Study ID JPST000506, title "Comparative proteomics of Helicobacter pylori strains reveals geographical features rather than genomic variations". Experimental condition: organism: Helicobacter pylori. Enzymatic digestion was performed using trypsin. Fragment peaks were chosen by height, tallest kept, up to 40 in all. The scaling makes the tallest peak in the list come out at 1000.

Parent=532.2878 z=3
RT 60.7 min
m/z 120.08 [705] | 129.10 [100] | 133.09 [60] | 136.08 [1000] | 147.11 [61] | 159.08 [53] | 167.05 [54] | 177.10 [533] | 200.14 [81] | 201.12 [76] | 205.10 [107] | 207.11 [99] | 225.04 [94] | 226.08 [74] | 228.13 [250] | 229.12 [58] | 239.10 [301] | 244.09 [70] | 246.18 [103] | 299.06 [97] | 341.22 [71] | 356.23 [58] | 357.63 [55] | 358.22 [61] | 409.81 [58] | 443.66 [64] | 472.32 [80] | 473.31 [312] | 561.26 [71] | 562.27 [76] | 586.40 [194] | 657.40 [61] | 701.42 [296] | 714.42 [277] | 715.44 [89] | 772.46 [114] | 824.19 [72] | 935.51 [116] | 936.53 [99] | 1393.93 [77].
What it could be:
1) GFENLVYADIVQVK - secure
Chemical formula: C74H115N17O22; Precursor error: +0.8 ppm; Protein: Proline--tRNA ligase (proS, P56124); Position in protein: 383-396; Taxon: Helicobacter pylori
Peak annotations: 120.08 is imm. F | 129.10 is y1-H2O | 136.08 is imm. Y | 147.11 is y1 | 177.10 is a2 | 200.14 is int. NL-CO | 201.12 is int. DI-CO | 205.10 is b2 | 226.08 is int. EN-H2O | 228.13 is int. NL | 229.12 is int. DI | 244.09 is int. EN | 246.18 is y2 | 341.22 is int. IVQ | 356.23 is y3-H2O | 473.31 is y4 | 561.26 is b5 | 586.40 is y5 | 701.42 is y6 | 772.46 is y7 | 935.51 is y8 | 936.53 is y8 isotope